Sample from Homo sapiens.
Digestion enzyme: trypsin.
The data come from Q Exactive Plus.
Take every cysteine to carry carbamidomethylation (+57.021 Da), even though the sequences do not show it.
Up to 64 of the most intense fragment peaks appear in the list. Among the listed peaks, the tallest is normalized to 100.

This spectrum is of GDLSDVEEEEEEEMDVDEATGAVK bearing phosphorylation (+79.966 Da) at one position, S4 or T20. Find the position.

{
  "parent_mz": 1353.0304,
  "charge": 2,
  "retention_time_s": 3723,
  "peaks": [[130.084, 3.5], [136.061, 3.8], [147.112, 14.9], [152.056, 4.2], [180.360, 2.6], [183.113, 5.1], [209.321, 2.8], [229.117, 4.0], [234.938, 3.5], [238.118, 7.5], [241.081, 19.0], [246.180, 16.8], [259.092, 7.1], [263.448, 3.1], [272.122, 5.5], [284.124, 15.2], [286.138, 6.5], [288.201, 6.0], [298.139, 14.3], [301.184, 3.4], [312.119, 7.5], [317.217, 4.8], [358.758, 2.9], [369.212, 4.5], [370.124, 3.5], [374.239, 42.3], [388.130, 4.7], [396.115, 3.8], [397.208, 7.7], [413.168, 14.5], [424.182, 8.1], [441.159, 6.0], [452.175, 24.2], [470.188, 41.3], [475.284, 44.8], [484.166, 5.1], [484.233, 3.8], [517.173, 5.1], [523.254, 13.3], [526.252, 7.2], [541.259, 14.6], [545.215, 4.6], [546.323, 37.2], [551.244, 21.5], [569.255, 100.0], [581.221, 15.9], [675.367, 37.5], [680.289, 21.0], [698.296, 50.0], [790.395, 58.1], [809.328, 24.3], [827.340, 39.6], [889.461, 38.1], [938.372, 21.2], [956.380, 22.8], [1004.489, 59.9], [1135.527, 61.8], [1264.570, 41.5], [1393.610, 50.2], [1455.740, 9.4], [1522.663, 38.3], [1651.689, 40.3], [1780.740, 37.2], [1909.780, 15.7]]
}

Site: S4. Peptide: GDLS(ph)DVEEEEEEEMDVDEATGAVK. The signal assigned to y8 at 790.395, y10 at 1004.489 and y11 at 1135.527 is compatible with S4 and not with T20.

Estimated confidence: almost certain
Assignments:
- y1, 147.11
- y2, 246.18
- y3, 317.22
- y4, 374.24
- y5, 475.28
- y6, 546.32
- y7, 675.37
- y8, 790.40
- y9, 889.46
- y10, 1004.49
- y11, 1135.53
- y12, 1264.57
- y13, 1393.61
- y14, 1522.66
- y15, 1651.69
- y16, 1780.74
- y17, 1909.78
- b3, 286.14
- y1-17, 130.08
- b5-98, 470.19
- b6-98, 569.26
- b7-98, 698.30
- b8-98, 827.34
- b9-98, 956.38
- int(DL), 229.12
- int(EE-18), 241.08
- int(EE), 259.09
- int(DLS(ph)), 396.12
- int(EEEE), 517.17